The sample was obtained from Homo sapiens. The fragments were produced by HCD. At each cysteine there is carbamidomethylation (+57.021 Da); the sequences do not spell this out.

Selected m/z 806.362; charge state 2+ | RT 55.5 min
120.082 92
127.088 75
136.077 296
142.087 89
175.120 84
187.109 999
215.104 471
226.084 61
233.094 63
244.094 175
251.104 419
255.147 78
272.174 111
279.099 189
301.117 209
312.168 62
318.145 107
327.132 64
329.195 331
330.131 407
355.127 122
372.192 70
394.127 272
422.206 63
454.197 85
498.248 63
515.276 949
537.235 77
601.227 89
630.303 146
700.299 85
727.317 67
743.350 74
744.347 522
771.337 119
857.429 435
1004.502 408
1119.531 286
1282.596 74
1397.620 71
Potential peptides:
  DVDYDFLNDWGPR - almost certain
Elemental formula: C73H98N18O24
Calculated mass: 1610.7001 Da
Explained intensity: 81%
Source protein: Cadherin-5 (CDH5, P33151)
Location: 754-766
Organism: Homo sapiens
Measured neutral mass: 1610.709 Da
Residues whose order the peaks leave open: D1-V2
Assigned peaks: 120.08 (imm F), 136.08 (imm Y), 175.12 (y1), 187.11 (a2), 215.10 (b2), 251.10 (internal DY-CO), 255.15 (y2-NH3), 272.17 (y2), 279.10 (internal DY), 312.17 (y3-NH3), 329.20 (y3), 330.13 (b3), 394.13 (internal DYD), 498.25 (y4-NH3), 515.28 (y4), 630.30 (y5), 727.32 (y6-NH3), 744.35 (y6), 857.43 (y7), 1004.50 (y8), 1119.53 (y9), 1282.60 (y10), 1397.62 (y11)